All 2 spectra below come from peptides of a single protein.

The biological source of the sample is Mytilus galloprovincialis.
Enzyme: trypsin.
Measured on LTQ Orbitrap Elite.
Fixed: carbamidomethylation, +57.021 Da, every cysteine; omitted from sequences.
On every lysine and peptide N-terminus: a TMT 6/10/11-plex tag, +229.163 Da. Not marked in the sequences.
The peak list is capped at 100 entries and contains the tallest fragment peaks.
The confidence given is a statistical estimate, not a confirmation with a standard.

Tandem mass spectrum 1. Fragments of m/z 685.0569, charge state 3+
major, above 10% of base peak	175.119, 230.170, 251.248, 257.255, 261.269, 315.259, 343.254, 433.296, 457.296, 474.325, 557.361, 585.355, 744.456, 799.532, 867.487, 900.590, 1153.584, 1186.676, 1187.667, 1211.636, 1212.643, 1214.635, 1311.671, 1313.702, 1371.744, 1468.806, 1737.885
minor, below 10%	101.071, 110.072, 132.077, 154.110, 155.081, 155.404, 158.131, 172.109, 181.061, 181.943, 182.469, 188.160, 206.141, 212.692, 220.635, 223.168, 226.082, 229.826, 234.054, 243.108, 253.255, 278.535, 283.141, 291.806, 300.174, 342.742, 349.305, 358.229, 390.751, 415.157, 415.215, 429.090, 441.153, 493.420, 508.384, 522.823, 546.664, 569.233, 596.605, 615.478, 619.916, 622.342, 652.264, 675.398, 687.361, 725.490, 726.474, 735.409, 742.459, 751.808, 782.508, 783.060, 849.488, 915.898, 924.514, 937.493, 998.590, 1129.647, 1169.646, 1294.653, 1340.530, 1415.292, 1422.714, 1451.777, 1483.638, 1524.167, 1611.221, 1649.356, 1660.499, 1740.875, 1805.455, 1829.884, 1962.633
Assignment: INQPGQGGGDTGPLKR
Chance of being right: 99%
Interpreted peaks: 175.119 y1, 799.532 y5, 900.590 y6, 1129.647 y9, 1186.676 y10, 1371.744 y12, 1468.806 y13, 343.254 b1, 457.296 b2, 585.355 b3, 867.487 b6, 924.514 b7, 1153.584 b10, 725.490 y4-NH3, 782.508 y5-NH3, 998.590 y7-NH3, 1169.646 y10-NH3, 1451.777 y13-NH3, 849.488 b6-H2O, 315.259 a1, 557.361 a3, 243.108 GQG internal, 283.141 QPG internal, 101.071 immonium Q, 230.170 cleaved tag

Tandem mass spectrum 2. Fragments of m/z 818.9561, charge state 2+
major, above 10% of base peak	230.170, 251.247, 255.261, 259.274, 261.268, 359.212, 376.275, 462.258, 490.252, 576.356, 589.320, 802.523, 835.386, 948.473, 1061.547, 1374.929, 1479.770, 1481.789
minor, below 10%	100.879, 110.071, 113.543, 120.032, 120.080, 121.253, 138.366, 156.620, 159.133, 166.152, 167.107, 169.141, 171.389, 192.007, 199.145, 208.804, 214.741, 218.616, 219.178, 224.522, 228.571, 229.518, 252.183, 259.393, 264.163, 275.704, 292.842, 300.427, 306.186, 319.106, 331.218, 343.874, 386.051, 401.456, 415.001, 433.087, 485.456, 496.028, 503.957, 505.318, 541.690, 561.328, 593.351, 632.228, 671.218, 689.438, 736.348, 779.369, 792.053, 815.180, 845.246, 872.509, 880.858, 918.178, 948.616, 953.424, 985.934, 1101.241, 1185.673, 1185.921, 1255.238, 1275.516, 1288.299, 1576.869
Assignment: EMVMDLLAEK
Chance of being right: 99%
Interpreted peaks: 376.275 y1, 505.318 y2, 576.356 y3, 689.438 y4, 802.523 y5, 359.212 b1, 490.252 b2, 589.320 b3, 835.386 b5, 948.473 b6, 1061.547 b7, 331.218 a1, 462.258 a2, 561.328 a3, 230.170 cleaved tag

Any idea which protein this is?
Far upstream element-binding protein (MGAL_10B027877, A0A8B6FWW3).

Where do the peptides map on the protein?
INQPGQGGGDTGPLKR (30-45), EMVMDLLAEK (274-283).

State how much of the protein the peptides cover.
26 out of 727 residues (4%).